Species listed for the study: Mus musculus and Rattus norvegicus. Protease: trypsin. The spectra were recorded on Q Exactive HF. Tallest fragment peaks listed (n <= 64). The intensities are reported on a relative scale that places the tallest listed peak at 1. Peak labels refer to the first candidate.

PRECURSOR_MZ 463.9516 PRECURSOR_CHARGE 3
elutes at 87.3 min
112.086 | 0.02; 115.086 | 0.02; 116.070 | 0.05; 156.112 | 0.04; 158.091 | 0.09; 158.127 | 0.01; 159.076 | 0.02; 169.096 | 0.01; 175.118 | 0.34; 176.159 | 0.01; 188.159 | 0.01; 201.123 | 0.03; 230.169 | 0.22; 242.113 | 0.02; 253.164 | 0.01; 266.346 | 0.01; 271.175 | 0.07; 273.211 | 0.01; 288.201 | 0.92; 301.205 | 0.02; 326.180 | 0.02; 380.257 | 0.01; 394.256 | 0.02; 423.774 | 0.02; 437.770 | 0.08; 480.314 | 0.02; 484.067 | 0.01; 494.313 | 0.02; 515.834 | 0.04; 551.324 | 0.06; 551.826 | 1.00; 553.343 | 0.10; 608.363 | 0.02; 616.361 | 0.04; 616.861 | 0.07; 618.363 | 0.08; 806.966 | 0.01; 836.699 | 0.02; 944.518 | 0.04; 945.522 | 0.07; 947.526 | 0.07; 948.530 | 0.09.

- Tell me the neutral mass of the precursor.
  (m/z − 1.00728) × 3 = 1388.833 Da.

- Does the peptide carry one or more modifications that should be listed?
  Yes. The peptide carries the following: a TMT 6/10/11-plex tag on the N-terminus and a TMT 6/10/11-plex tag on K2.

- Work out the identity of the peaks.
  551.826 = b6²⁺ | 288.201 = y2 | 175.118 = y1 | 230.169 = intact tag | 158.091 = y1-NH3 | 437.770 = b4²⁺ | 271.175 = y2-NH3 | 201.123 = internal SL | 301.205 = b1 | 394.256 = b3²⁺ | 494.313 = b5²⁺ | 112.086 = immonium R-NH3 | 608.363 = b7²⁺ | 273.211 = a1

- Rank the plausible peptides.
  [+229.1629]-AK[+229.1629]ESLDLR 99%

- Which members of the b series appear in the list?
  b1, b3, b4, b5, b6 and b7.

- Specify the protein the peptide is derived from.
  Troponin I, cardiac muscle (Tnni3, P48787, Mus musculus), residues 164 to 171 (shared; other genes: 1).

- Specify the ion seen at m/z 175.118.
  m/z 175.118 is y1: the last residue (R), charge 1+.